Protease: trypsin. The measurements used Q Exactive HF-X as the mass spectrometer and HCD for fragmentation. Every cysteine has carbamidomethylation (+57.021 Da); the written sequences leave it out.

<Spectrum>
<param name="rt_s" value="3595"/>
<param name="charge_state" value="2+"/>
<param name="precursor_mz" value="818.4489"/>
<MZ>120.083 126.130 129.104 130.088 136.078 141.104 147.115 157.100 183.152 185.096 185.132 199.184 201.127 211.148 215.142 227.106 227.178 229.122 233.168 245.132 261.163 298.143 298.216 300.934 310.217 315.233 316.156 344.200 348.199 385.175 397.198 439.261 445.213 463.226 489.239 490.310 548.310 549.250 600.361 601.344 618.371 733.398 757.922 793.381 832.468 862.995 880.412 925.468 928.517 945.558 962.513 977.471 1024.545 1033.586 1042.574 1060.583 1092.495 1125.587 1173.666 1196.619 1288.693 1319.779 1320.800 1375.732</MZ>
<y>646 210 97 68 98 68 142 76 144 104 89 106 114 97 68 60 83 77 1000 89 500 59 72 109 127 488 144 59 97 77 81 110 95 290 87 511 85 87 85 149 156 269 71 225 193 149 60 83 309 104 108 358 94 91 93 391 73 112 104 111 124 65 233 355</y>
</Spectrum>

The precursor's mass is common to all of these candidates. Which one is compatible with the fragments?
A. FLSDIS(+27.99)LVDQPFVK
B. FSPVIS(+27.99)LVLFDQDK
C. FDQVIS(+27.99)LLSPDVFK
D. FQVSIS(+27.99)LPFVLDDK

It's A: FLSDIS(+27.99)LVDQPFVK. Matched ions (b and y): 13 for A, 1 for B, 1 for C and 1 for D.

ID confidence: fairly confident
Fragment ions: 120.083 -> Imm-F, 129.104 -> y1-H2O, 130.088 -> y1-NH3, 147.115 -> y1, 201.127 -> int. LS, 229.122 -> int. DI, 233.168 -> a2, 245.132 -> int. PF, 261.163 -> b2, 298.143 -> int. LSD-H2O, 316.156 -> int. LSD, 344.200 -> int. PFV, 348.199 -> b3, 445.213 -> b4-H2O, 463.226 -> b4, 490.310 -> y4, 601.344 -> y5-NH3, 618.371 -> y5, 733.398 -> y6, 832.468 -> y7, 945.558 -> y8, 1042.574 -> y9-H2O, 1060.583 -> y9, 1173.666 -> y10, 1288.693 -> y11, 1375.732 -> y12